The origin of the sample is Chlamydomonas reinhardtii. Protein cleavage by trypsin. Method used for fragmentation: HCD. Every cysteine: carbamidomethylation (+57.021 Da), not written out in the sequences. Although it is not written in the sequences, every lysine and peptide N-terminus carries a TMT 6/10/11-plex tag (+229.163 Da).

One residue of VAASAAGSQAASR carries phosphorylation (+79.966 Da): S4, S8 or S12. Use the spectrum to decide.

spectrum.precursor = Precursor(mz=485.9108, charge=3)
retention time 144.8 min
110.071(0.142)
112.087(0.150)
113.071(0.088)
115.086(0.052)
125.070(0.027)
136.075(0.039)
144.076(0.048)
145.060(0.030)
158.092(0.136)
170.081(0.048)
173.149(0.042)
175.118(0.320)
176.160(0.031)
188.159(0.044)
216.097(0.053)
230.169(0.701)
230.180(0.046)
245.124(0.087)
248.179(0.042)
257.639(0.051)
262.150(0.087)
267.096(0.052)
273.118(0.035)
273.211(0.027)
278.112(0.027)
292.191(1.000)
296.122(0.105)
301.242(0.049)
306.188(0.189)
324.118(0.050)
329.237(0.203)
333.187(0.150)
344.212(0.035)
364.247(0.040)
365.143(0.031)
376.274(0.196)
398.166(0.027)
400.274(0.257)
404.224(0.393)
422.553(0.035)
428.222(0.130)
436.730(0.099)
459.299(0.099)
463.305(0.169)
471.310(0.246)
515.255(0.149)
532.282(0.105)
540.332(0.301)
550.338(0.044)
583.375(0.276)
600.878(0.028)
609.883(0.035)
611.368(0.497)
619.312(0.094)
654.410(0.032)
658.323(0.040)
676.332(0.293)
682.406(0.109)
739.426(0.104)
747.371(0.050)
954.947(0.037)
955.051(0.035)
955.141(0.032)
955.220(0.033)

So it is S4: VAAS[Phospho]AAGSQAASR. y_6 at 619.312, y_7 at 676.332 and y_8 at 747.371 will fit S4 but will not fit S8. It is S4, and not S12, that fits y_3 at 333.187, y_4 at 404.224 and y_7 at 676.332.

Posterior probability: 0.99
Annotation: 230.17 -> intact tag, 611.37 -> b_5-H3PO4, 404.22 -> y_4, 175.12 -> y_1, 540.33 -> b_4-H3PO4, 676.33 -> y_7, 400.27 -> b_2, 471.31 -> b_3, 329.24 -> b_1, 333.19 -> y_3, 112.09 -> Imm-R-NH3, 515.26 -> y_5-NH3, 158.09 -> y_1-NH3, 682.41 -> b_6-H3PO4, 532.28 -> y_5, 739.43 -> b_7-H3PO4, 619.31 -> y_6, 262.15 -> y_2, 245.12 -> y_2-NH3, 216.10 -> internal SQ, 257.64 -> y_5-H2O++, 747.37 -> y_8, 301.24 -> a_1, 658.32 -> y_7-H2O, 273.12 -> internal GSQ, 145.06 -> internal GS